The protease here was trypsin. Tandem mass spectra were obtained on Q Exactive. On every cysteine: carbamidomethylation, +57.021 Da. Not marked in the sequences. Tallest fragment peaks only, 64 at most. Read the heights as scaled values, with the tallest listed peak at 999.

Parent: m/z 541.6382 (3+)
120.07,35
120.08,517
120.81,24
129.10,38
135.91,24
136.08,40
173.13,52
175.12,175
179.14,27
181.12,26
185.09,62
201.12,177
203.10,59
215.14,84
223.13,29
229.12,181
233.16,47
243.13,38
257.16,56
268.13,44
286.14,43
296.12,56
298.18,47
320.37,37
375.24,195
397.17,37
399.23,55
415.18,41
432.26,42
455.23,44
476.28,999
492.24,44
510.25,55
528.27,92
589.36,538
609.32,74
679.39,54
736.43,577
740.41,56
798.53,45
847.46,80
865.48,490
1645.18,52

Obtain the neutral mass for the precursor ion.
Neutral mass: 1621.893 Da; formula: (m/z − 1.00728) × 3.

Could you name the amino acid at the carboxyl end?
That is arginine (R).

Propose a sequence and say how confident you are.
VETTTLIEFITTVR
Est. probability: 99%

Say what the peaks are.
| m/z | ion |
|---|---|
| 120.08 | Imm-F |
| 175.12 | y1 |
| 185.09 | internal-TT-H2O |
| 201.12 | a2 |
| 203.10 | internal-TT |
| 215.14 | internal-TL |
| 229.12 | b2 |
| 243.13 | internal-IE |
| 257.16 | y2-NH3 |
| 375.24 | y3 |
| 476.28 | y4 |
| 589.36 | y5 |
| 736.43 | y6 |
| 740.41 | b7-H2O |
| 847.46 | y7-H2O |
| 865.48 | y7 |